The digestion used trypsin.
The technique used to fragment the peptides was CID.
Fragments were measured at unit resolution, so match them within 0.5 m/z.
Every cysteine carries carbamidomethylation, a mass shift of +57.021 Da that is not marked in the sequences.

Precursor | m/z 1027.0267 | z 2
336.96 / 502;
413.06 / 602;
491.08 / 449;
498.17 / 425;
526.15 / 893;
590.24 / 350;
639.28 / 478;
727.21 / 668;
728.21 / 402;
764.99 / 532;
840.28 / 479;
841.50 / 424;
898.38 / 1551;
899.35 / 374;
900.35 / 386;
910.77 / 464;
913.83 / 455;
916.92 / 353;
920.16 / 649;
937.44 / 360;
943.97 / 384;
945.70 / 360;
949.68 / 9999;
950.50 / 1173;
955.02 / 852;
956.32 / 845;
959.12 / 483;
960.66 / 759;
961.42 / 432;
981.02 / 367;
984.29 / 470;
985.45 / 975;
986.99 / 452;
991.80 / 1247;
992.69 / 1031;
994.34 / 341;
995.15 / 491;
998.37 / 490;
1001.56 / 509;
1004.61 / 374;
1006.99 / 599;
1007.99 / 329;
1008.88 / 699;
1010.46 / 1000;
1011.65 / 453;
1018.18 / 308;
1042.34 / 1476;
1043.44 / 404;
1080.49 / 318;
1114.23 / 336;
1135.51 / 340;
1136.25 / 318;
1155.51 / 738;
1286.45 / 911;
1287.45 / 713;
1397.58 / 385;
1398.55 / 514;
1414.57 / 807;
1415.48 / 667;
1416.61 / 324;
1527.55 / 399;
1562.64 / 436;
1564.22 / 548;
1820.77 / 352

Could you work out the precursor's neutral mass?
2052.039 Da. Working: subtract the proton mass 1.00728 from the m/z, then multiply by 2.

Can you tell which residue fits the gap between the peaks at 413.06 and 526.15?
The interval measures 113.09 and matches leucine or isoleucine (L/I), residue mass 113.08.

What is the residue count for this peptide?
Its length is 18 residues.

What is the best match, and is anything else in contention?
{"[Gln->pyro-Glu]-QGLMLLQMLSDLHVQESK": "confident, 99%"}

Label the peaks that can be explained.
- 413.06: b4
- 491.08: y4
- 498.17: a5
- 526.15: b5
- 590.24: y5
- 639.28: b6
- 727.21: y6
- 728.21: y6 13C
- 840.28: y7
- 898.38: b8
- 899.35: b8 13C
- 937.44: y8-H2O
- 994.34: b9-NH3
- 1042.34: y9
- 1043.44: y9 13C
- 1080.49: b10-H2O
- 1155.51: y10
- 1286.45: y11
- 1287.45: y11 13C
- 1397.58: y12-NH3
- 1414.57: y12
- 1415.48: y12 13C
- 1562.64: b14

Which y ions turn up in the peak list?
y4, y5, y6, y7, y9, y10, y11 and y12.